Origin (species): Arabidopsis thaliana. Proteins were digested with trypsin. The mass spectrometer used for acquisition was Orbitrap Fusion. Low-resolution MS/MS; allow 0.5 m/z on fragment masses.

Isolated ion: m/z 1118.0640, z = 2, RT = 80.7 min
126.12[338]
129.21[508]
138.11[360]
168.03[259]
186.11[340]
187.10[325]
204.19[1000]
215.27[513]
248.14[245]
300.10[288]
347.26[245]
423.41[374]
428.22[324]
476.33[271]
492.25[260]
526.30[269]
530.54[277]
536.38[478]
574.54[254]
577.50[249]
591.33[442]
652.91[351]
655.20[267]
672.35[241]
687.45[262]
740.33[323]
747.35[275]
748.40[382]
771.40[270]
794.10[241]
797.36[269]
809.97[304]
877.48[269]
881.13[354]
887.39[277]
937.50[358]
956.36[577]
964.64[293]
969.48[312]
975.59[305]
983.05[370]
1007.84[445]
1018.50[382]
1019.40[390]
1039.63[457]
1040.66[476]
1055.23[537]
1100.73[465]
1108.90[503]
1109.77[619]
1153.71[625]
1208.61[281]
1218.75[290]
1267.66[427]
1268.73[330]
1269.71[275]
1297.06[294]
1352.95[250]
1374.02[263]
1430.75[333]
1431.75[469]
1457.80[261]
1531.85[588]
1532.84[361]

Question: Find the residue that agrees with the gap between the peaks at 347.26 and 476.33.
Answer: A residue mass of 129.04, that of glutamate (E), matches the observed gap of 129.07.

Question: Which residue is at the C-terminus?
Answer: Lysine (K)

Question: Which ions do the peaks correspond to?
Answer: 129.21 y1-18 | 215.27 b2 | 248.14 y2 | 347.26 y3 | 428.22 b4 | 476.33 y4 | 577.50 y5 or y11^2 | 591.33 b5 | 687.45 b6-17 | 740.33 y6 | 1039.63 y9 | 1108.90 p-18^2 | 1153.71 y11 | 1267.66 y12 | 1268.73 y12 13C | 1430.75 y13 | 1531.85 y14 | 1532.84 y14 13C

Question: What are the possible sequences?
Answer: TLVNYLTYNGGEGLYTEVTK (99%)

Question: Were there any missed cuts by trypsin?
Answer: Zero.

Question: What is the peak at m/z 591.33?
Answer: m/z 591.33 corresponds to b5, i.e. the first 5 residues (TLVNY), charge 1+.